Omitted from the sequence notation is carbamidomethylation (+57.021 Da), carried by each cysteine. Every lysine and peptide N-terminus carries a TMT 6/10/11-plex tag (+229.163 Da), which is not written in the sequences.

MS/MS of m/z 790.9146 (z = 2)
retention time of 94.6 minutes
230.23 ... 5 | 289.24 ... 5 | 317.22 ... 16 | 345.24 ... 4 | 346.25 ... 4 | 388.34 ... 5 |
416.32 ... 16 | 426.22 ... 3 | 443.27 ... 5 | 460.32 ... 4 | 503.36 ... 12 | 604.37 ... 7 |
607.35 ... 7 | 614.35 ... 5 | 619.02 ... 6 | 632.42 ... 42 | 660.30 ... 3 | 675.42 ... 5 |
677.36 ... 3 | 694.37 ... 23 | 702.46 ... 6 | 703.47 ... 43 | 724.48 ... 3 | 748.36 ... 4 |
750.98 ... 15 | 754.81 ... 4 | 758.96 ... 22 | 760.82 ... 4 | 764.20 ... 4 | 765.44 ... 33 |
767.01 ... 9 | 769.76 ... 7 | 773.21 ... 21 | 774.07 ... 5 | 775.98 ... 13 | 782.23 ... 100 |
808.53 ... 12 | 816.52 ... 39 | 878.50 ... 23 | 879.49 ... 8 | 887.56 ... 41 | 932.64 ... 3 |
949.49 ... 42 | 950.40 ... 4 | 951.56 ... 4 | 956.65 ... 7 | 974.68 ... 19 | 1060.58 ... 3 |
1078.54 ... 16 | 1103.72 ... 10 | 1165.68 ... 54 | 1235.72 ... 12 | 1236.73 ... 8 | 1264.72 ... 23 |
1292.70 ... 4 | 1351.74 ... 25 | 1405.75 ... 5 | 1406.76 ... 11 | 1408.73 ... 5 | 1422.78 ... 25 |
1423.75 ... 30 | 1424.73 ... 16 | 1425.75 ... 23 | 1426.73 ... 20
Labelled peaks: y3 +GNR 346.25 | y4 +N 460.32 | y5 +F 607.35 | y6 +S 694.37 | y7 +A 765.44 | y8 +L 878.50 | y9 +A 949.49 | y10 +E 1078.54 | y11 +S 1165.68 | y12 +V 1264.72 | b1 +S 317.22 | b2 +V 416.32 | b3 +S 503.36 | b4 +E 632.42 | b5 +A 703.47 | b6 +L 816.52 | b7 +A 887.56 | b8 +S 974.68 | b10 +FN 1235.72 | b11 +G 1292.70 | b12 +N 1406.76 | y4-NH3 443.27 | y6-NH3 677.36 | y7-NH3 748.36 | y9-NH3 932.64 | y10-H2O 1060.58 | b4-H2O 614.35 | b8-H2O 956.65 | b9-H2O 1103.72 | a2 388.34 | a4 604.37 | a5 675.42 | precursor-H2O 2+ 782.23 | y8 13C 879.49 | y9 13C 950.40 | b10 13C 1236.73
Call: SVSEALASFNGNR - secure
Molecular formula: C64[13C]4H110N19[15N]O23; Theoretical neutral mass: 1579.8157 Da; Bond coverage: 12 of 12; From protein: LIX1-like protein (LIX1L, Q8IVB5); Location: 190-202; Measured neutral mass: 1579.815 Da; Stretches of unproven order: none

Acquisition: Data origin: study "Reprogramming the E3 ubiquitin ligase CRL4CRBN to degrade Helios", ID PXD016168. Sample: Homo sapiens. Conditions of this sample: run type: fraction series; strain: Jurkat; material: cells; health: T-cell acute lymphoblastic leukemia cell line; time: 4 hours; tmt channels: vehicle (DMSO) x3, ALV1 1 µM, ALV2 1 µM; fraction: 14. The sample was digested using trypsin. Instrument used: Orbitrap Fusion Lumos. Fragmentation used: CID. Fragments were measured at unit resolution, so match them within 0.5 m/z.